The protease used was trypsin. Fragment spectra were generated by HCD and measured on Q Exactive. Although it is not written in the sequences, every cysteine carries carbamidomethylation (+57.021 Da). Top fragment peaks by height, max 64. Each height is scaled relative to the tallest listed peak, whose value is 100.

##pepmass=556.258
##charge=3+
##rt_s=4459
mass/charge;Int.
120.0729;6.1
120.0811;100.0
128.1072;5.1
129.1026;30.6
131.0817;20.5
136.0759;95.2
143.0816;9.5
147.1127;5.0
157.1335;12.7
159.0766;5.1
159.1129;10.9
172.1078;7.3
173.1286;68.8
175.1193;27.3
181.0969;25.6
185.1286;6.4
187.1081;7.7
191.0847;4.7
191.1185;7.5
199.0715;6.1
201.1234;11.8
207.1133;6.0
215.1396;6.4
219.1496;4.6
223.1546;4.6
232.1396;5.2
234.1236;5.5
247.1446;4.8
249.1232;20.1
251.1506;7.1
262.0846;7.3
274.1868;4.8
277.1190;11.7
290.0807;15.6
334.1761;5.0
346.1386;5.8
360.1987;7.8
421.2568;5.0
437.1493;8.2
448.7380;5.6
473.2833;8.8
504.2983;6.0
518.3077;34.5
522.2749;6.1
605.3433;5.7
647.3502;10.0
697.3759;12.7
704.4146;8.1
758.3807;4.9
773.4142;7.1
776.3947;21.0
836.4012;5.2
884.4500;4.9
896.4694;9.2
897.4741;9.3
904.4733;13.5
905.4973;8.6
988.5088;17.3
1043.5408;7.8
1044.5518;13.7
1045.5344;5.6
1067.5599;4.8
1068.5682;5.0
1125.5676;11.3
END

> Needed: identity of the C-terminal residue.
Arginine (R)

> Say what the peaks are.
175.1193 = y(1) +R | 274.1868 = y(2) +V | 421.2568 = y(3) +F | 518.3077 = y(4) +P | 647.3502 = y(5) +E | 776.3947 = y(6) +E | 1067.5599 = y(8) +YK | 758.3807 = y(6)-H2O | 437.1493 = internal-CEF | 120.0811 = imm F | 136.0759 = imm Y | 1068.5682 = y(8) isotope

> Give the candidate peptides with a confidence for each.
YCEFYKEEPFVR
Confidence in the match: 0.99

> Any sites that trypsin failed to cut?
missed=1; after K6.